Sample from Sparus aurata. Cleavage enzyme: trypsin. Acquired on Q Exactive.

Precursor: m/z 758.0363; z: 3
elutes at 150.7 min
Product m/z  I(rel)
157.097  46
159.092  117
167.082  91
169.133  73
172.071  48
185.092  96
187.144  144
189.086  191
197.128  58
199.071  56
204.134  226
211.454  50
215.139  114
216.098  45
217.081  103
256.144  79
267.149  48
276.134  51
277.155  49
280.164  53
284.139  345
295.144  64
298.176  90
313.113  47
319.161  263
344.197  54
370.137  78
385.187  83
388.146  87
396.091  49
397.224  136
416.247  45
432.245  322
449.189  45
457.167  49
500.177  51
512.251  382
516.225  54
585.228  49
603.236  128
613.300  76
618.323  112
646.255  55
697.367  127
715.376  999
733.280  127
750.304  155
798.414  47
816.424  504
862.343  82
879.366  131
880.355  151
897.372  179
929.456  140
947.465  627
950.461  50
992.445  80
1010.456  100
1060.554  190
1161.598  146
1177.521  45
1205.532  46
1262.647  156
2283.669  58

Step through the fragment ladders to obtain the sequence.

With a charge of 3+, the precursor at m/z 758.0363 amounts to 2271.087 Da as a neutral molecule.

Starting from water plus a proton (19.018), the y series reads from the C-terminus:
y2 204.134: +185.116 = a gap that could be G + K
y3 319.161: +115.027 = D
y4 432.245: +113.084 = L/I
y5 618.323: +186.078 = W
y6 715.376: +97.053 = P
y7 816.424: +101.048 = T
y8 947.465: +131.041 = M
y9 1060.554: +113.089 = L/I
y10 1161.598: +101.044 = T
y11 1262.647: +101.049 = T
Subtracting the last y ion from MH+: 1009.45 = a stretch of undetermined residues

The b ladder begins at 1.007 (a proton) and is read from the N-terminus:
b2 217.081: +216.074 = a gap that could be D + T, or E + S
b4 388.146: +171.065 = a gap that could be G + N
b6 603.236: +215.090 = a gap that could be N + T, or Q + S
b7 750.304: +147.068 = F
b8 897.372: +147.068 = F
b9 1010.456: +113.084 = L/I

These steps get as far as <216.074><171.065><215.090>FFLTTLMTPWLD<185.116>, leaving the gaps open. L stands for leucine or isoleucine, which have the same mass.

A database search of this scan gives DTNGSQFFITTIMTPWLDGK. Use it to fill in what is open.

DT weighs 216.075, for the gap of 216.074.
NG weighs 171.064, for the gap of 171.065.
SQ weighs 215.091, for the gap of 215.090.
GK weighs 185.116, for the gap of 185.116.
Total: 2271.088 Da calculated, 2271.087 Da from the precursor.

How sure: secure, 99%
Explained peaks: 159.092 [Imm-W], 172.071 [int. NG], 187.144 [int. IT-CO], 189.086 [a2], 197.128 [int. IT-H2O], 199.071 [b2-H2O], 204.134 [y2], 215.139 [int. IT], 216.098 [int. TN], 217.081 [b2], 256.144 [int. PW-CO], 267.149 [int. FF-CO], 276.134 [int. QF], 284.139 [int. PW], 295.144 [int. FF], 313.113 [b3-H2O], 319.161 [y3], 370.137 [b4-H2O], 385.187 [int. TPW], 388.146 [b4], 397.224 [int. PWL], 432.245 [y4], 457.167 [b5-H2O], 512.251 [int. PWLD], 516.225 [int. MTPW], 585.228 [b6-H2O], 603.236 [b6], 618.323 [y5], 697.367 [y6-H2O], 715.376 [y6], 733.280 [b7-NH3], 750.304 [b7], 798.414 [y7-H2O], 816.424 [y7], 879.366 [b8-H2O], 897.372 [b8], 929.456 [y8-H2O], 947.465 [y8], 992.445 [b9-H2O], 1010.456 [b9], 1060.554 [y9], 1161.598 [y10], 1262.647 [y11]